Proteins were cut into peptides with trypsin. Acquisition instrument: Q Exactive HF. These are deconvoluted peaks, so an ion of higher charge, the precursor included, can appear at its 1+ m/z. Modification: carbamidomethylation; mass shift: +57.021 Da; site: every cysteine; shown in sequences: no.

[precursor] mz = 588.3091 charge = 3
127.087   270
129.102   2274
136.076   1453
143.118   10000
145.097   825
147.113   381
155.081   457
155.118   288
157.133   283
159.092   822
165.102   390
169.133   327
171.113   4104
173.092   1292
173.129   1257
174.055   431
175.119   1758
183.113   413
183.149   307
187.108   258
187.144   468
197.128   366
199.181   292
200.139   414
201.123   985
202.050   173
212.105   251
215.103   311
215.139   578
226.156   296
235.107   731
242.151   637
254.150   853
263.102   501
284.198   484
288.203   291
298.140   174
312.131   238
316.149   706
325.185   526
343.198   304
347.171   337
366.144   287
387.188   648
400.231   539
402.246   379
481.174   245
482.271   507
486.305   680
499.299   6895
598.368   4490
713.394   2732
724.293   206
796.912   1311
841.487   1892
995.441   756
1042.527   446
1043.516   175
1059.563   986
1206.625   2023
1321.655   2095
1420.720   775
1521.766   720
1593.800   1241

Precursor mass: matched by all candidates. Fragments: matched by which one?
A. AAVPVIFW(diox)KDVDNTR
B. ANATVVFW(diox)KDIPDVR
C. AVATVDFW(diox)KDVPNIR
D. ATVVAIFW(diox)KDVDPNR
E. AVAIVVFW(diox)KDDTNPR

C. Number of matched b and y ions: 3 for A, 1 for B, 16 for C, 3 for D and 5 for E.

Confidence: 90%
Ions assigned: a2 (143.118), y4 (499.299), y5 (598.368), b2 (171.113), y6 (713.394), y10 (1321.655), y9 (1206.625), y7 (841.487), y1 (175.119), y13²⁺ (796.912), int. AT (173.092), int. TV-CO (173.129), y8 (1059.563), int. TV (201.123), int. AT-CO (145.097), imm(W) (159.092), y11 (1420.720), int. DF-CO (235.107), y12 (1521.766), int. TVD (316.149), int. ATVD (387.188), b3 (242.151), b4-H2O (325.185), y4-NH3 (482.271), int. DF (263.102), int. AT-H2O (155.081), y8-NH3 (1042.527), int. TV-H2O (183.113), y3 (402.246), int. VP (197.128), int. W(diox)K (347.171), int. VP-CO (169.133), int. VD (215.103), b4 (343.198), y2 (288.203), int. FW(diox) (366.144), int. VD-CO (187.108), int. PN (212.105), int. DFW(diox) (481.174), int. TVD-H2O (298.140)